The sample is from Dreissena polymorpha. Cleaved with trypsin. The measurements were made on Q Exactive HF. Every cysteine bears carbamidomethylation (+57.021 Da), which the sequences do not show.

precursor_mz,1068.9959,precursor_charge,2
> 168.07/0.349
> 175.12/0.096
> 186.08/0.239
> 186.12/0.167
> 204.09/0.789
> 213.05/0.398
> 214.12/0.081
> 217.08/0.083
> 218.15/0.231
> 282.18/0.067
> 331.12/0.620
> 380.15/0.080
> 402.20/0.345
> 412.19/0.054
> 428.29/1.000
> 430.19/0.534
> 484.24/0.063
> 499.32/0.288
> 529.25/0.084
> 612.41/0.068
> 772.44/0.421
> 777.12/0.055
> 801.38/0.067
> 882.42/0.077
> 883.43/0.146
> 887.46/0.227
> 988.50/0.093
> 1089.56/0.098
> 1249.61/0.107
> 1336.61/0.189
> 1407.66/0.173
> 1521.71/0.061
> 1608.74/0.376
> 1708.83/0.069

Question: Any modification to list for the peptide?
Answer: Yes. Present: deamidation on N13.

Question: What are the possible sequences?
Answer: TDNVVSNASCTTN(deam)CLAPLAK (0.99)

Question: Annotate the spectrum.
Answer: 186.12 int NV-CO; 214.12 int NV; 217.08 b2; 218.15 y2; 282.18 int LAP; 331.12 b3; 402.20 a4; 412.19 b4-H2O; 428.29 y4; 430.19 b4; 499.32 y5; 529.25 b5; 612.41 y6; 772.44 y7; 801.38 b8; 887.46 y8; 1089.56 y10; 1407.66 y13; 1521.71 y14; 1608.74 y15